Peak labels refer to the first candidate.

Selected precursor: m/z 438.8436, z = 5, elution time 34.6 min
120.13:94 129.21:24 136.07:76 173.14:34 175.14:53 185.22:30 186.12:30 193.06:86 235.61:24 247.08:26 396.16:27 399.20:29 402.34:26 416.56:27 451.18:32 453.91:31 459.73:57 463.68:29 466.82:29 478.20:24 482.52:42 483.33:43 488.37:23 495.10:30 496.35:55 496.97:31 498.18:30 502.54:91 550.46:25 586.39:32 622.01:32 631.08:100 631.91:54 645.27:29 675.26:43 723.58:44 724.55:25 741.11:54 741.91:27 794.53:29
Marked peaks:
y12++ or y18+++: 631.08
immonium Y: 136.07
y14++: 741.11
y1+: 175.14
y6+: 723.58
y5+: 586.39
b2+: 186.12
b4+: 399.20
y7+: 794.53
y3+: 402.34
y6+ M+1: 724.55
Peptide: GKNVVIVGYGSQGHAHALNLR
Probability correct: 0.99
Could also be: none close
Mods: none | Chemical formula: C96H156N32O27 | Calculated mass: 2189.1818 Da | Source protein: Ketol-acid reductoisomerase (NADP(+)) (ilvC, A9VZF3) | Taxon: Methylorubrum extorquens | Order not fixed by the main ion series: G1-K2, N3-V4, V5-V7, G8-H14, A17-L18, N19-L20

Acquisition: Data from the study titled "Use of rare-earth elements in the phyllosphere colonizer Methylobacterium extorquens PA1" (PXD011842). The sample originates from Methylorubrum extorquens PA1. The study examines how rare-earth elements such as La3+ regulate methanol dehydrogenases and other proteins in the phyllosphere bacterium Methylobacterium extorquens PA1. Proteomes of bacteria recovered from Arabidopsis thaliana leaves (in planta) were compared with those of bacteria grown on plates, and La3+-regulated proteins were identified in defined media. The sample: strain: PA1; material: bacterial cells. The digesting enzyme was trypsin. The instrument in this experiment was Orbitrap Fusion; ions were fragmented by HCD. Expect fragment mass errors of up to 0.5 m/z.